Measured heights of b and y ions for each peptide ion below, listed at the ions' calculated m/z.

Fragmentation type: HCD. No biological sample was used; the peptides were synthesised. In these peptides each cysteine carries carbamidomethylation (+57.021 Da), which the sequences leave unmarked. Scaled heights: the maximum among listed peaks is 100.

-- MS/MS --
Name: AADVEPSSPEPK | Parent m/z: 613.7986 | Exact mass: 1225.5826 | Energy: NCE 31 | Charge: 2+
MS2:
143.081(11) (b(2))
244.166(10) (y(2))
258.108(44) (b(3))
357.177(12) (b(4))
371.193(6) (y(7)++)
470.261(11) (y(4))
486.219(9) (b(5))
557.293(6) (y(5))
644.325(4) (y(6))
741.378(100) (y(7))
870.420(34) (y(8))
969.489(11) (y(9))
1084.516(12) (y(10))

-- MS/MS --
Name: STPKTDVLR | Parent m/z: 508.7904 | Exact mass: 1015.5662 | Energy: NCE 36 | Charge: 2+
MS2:
175.119(21) (y(1))
189.087(9) (b(2))
258.145(1) (b(5)++)
288.203(4) (y(2))
366.224(10) (y(6)++)
387.271(25) (y(3))
414.751(52) (y(7)++)
465.274(4) (y(8)++)
502.298(15) (y(4))
603.346(100) (y(5))
731.441(38) (y(6))
828.494(65) (y(7))

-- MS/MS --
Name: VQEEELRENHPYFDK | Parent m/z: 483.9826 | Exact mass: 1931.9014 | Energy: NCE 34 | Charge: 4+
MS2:
147.113(57) (y(1))
228.134(20) (b(2))
262.140(32) (y(2))
335.166(67) (y(5)++)
403.695(7) (y(6)++)
409.208(54) (y(3))
440.223(8) (y(10)+++)
460.717(5) (y(7)++)
525.238(4) (y(8)++)
526.251(12) (y(12)+++)
557.930(8) (b(13)+++)
569.265(21) (y(13)+++)
572.271(41) (y(4))
596.273(5) (b(14)+++)
603.289(7) (y(9)++)
659.831(20) (y(10)++)
669.324(100) (y(5))
724.352(18) (y(11)++)
788.873(21) (y(12)++)
853.394(7) (y(13)++)
1127.533(7) (b(9))

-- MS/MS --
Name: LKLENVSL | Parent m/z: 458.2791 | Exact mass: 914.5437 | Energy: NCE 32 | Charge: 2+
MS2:
132.102(82) (y(1))
219.134(100) (y(2))
242.186(19) (b(2))
299.682(3) (b(5)++)
318.202(4) (y(3))
349.216(1) (b(6)++)
355.270(8) (b(3))
392.732(5) (b(7)++)
484.313(9) (b(4))
598.356(35) (b(5))
697.424(34) (b(6))
784.456(13) (b(7))
802.467(6) (y(7))

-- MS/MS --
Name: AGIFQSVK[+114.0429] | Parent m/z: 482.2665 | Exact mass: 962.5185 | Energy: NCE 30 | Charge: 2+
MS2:
129.066(5) (b(2))
242.150(25) (b(3))
261.156(100) (y(1))
360.224(25) (y(2))
361.695(3) (y(5)++)
389.218(8) (b(4))
418.237(2) (y(6)++)
447.256(32) (y(3))
517.277(3) (b(5))
575.315(7) (y(4))
604.309(2) (b(6))
703.377(1) (b(7))
722.383(29) (y(5))
835.467(4) (y(6))
892.489(5) (y(7))

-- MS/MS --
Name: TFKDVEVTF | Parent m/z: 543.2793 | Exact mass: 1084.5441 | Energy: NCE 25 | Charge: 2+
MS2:
166.086(75) (y(1))
249.123(15) (b(2))
267.134(100) (y(2))
360.682(4) (b(6)++)
366.202(3) (y(3))
377.218(2) (b(3))
410.216(8) (b(7)++)
460.740(23) (b(8)++)
492.245(6) (b(4))
495.245(2) (y(4))
591.314(11) (b(5))
720.356(35) (b(6))
819.425(86) (b(7))
837.435(17) (y(7))
920.472(38) (b(8))
984.504(1) (y(8))

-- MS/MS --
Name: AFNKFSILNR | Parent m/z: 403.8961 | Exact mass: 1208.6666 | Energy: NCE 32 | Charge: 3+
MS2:
175.119(29) (y(1))
201.627(2) (y(3)++)
219.113(12) (b(2))
289.162(35) (y(2))
333.156(5) (b(3))
402.246(100) (y(3))
439.266(9) (y(7)++)
461.251(3) (b(4))
496.288(5) (y(8)++)
515.330(27) (y(4))
569.822(2) (y(9)++)
602.362(80) (y(5))
608.319(5) (b(5))
695.351(12) (b(6))
749.430(83) (y(6))
877.525(8) (y(7))

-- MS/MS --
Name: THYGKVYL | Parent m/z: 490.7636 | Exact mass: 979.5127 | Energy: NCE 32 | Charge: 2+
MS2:
132.102(10) (y(1))
239.114(100) (b(2))
294.150(1) (b(5)++)
295.165(32) (y(2))
343.685(3) (b(6)++)
394.234(1) (y(3))
402.177(23) (b(3))
425.216(9) (b(7)++)
440.240(30) (y(7)++)
459.199(6) (b(4))
522.329(3) (y(4))
579.350(13) (y(5))
587.294(17) (b(5))
686.362(15) (b(6))
742.413(20) (y(6))
849.425(4) (b(7))
879.472(1) (y(7))